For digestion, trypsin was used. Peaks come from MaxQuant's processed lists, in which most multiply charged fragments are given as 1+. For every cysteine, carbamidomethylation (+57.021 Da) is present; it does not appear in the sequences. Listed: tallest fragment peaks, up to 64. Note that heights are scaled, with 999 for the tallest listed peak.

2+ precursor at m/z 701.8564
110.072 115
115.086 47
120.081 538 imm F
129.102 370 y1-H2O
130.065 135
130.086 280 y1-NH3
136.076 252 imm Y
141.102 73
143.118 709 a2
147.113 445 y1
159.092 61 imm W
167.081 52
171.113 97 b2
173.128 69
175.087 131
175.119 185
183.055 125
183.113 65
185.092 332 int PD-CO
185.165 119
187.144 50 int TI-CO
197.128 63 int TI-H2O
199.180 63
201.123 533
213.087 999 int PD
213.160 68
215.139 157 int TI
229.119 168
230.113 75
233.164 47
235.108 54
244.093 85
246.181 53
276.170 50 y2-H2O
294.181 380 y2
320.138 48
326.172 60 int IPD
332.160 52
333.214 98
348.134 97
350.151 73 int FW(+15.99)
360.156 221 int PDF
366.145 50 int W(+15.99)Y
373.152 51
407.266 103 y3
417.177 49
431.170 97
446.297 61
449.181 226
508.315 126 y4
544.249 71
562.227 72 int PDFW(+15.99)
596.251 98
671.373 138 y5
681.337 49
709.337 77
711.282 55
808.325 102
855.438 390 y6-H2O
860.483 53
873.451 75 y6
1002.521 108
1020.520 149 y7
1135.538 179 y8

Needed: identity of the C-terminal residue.
Lysine, K.

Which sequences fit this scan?
GIPDFW(+15.99)YTIFK
Chance of being right: 90%
Lower-ranked matches: n/a

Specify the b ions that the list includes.
b2.

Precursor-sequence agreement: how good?
The deviation from the calculated m/z of 701.8557 is +1.0 ppm.

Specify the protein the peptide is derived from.
Nucleosome assembly protein 1-like 1 isoform X1 (LOC118270957, A0A9R0D6Y5, Spodoptera frugiperda), residues 193 to 203 (shared; other genes: 1).

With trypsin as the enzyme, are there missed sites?
It has none.